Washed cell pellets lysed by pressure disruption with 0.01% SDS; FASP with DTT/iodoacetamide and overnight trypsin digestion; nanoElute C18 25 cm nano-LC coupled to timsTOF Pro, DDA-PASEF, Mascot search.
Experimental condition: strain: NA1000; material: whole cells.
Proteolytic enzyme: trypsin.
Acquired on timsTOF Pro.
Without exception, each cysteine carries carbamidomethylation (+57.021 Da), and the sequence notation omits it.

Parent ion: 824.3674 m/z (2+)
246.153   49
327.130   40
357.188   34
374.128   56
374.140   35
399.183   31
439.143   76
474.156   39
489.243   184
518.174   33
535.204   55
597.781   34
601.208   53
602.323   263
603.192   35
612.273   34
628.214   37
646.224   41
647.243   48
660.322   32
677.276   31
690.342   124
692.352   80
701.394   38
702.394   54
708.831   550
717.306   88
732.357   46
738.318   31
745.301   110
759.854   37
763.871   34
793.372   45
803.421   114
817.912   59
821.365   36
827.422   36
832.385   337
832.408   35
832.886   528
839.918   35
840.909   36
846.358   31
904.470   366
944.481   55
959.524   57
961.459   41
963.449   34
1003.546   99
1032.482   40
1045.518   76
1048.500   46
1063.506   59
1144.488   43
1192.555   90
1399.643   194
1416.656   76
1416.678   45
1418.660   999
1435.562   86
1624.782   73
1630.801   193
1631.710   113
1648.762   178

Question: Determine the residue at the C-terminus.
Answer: Arginine, written R.

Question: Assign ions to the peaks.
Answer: 246.153 is y2, 327.130 is b3, 357.188 is y3-NH3, 374.140 is internal PEM[+15.9949], 439.143 is b4-NH3, 489.243 is y4, 602.323 is y5, 701.394 is y6, 944.481 is y8, 1045.518 is y9, 1192.555 is y10, 1418.660 is y12

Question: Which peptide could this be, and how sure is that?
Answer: DNPEM[+15.9949]TQDVLDQAR
How sure: 0.99

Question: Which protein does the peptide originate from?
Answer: ABC transporter substrate-binding protein (CCNA_02716, A0A0H3CCW7), residues 263 to 276.

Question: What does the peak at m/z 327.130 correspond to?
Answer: At m/z 327.130: b3, corresponding to the first 3 residues (DNP), charge 1+.

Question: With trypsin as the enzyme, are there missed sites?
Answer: No missed cleavages.

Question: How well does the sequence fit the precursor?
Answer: Theory gives m/z 824.3676; the error is then -0.2 ppm.